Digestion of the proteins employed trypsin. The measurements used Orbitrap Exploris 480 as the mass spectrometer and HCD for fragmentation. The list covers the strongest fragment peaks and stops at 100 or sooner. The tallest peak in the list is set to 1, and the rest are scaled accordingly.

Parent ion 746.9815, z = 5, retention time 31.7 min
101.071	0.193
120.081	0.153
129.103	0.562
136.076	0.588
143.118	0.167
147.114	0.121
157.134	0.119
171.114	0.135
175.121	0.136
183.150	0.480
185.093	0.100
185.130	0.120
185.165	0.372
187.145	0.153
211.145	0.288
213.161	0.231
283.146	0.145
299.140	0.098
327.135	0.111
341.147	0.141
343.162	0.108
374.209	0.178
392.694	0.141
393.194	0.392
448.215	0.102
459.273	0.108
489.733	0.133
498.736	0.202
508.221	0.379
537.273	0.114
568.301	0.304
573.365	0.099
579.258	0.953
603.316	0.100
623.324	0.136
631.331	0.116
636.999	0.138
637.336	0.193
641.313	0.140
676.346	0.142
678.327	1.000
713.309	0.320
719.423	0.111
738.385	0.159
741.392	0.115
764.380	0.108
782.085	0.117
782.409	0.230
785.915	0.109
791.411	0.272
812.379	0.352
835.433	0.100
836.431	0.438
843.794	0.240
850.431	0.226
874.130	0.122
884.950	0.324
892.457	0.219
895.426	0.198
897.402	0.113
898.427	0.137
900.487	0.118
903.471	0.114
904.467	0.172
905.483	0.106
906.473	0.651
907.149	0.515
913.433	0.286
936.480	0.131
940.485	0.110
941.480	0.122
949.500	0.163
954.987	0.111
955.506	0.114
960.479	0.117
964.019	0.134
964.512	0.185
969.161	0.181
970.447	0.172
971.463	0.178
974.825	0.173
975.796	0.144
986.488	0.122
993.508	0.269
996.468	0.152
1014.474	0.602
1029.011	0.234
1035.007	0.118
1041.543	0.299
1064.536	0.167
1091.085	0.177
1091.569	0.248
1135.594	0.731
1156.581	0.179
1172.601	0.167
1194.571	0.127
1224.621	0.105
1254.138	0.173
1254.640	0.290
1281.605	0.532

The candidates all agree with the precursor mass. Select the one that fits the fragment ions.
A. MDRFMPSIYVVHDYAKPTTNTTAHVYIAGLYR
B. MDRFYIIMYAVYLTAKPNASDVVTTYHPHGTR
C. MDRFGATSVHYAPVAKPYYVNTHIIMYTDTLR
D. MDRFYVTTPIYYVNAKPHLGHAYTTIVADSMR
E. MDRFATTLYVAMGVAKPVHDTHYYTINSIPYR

Final answer: D, MDRFYVTTPIYYVNAKPHLGHAYTTIVADSMR.

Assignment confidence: 99%
Ion assignments:
  175.121 y1+ +R
  393.194 y3+ +SM
  508.221 y4+ +D
  579.258 y5+ +A
  678.327 y6+ +V
  791.411 y7+ +I
  892.457 y8+ +T
  993.508 y9+ +T
  1156.581 y10+ +Y
  836.431 y15++
  884.950 y16++ +P
  1041.543 y19++ +NAK
  1091.085 y20++ +V
  1172.601 y21++ +Y
  782.085 y21+++
  1254.138 y22++ +Y
  874.130 y23+++ +I
  906.473 y24+++ +P
  713.309 b5+
  812.379 b6+ +V
  913.433 b7+ +T
  1014.474 b8+ +T
  1224.621 b10+ +PI
  835.433 b21+++
  940.485 y17-NH3++
  895.426 b7-H2O+
  448.215 b7-H2O++
  996.468 b8-H2O+
  498.736 b8-H2O++
  986.488 a8+
  143.118 int LG-CO
  171.114 int LG
  183.150 int PI-CO
  185.165 int IV-CO
  211.145 int PI
  213.161 int IV
  299.140 int YY-CO
  327.135 int YY
  374.209 int PIY
  537.273 int PIYY
  120.081 immonium F
  136.076 immonium Y
  1254.640 y22++ M+1